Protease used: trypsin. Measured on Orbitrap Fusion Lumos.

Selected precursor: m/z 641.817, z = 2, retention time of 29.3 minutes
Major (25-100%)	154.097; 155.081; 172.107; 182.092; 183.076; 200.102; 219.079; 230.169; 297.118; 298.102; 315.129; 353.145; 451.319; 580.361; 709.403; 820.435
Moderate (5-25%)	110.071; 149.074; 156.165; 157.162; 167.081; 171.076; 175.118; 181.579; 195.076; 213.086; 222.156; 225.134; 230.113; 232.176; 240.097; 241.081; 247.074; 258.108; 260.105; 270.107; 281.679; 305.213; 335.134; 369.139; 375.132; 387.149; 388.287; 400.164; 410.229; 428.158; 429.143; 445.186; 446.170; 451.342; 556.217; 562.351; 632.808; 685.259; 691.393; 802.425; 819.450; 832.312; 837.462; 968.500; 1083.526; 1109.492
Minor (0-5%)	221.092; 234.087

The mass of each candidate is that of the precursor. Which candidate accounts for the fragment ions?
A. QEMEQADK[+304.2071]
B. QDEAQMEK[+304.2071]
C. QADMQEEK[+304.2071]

Selected: C, QADMQEEK[+304.2071]. b and y ion matches: 3 for A, 3 for B and 10 for C.

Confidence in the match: 0.99
Assigned peaks:
172.107 → a2
182.092 → b2-H2O
183.076 → b2-NH3
200.102 → b2
219.079 → int DM-CO
230.113 → int QE-CO
240.097 → int QE-H2O
247.074 → int DM
258.108 → int QE
260.105 → int MQ
297.118 → b3-H2O
298.102 → b3-NH3
305.213 → tag ion
315.129 → b3
369.139 → int QEE-H2O
375.132 → int DMQ
387.149 → int QEE
410.229 → y4-H2O^2+
428.158 → b4-H2O
429.143 → b4-NH3
446.170 → b4
451.319 → y1
556.217 → b5-H2O
562.351 → y2-H2O
580.361 → y2
632.808 → prec-H2O^2+
685.259 → b6-H2O
691.393 → y3-H2O
709.403 → y3
819.450 → y4-H2O
820.435 → y4-NH3
832.312 → b7
837.462 → y4
968.500 → y5
1083.526 → y6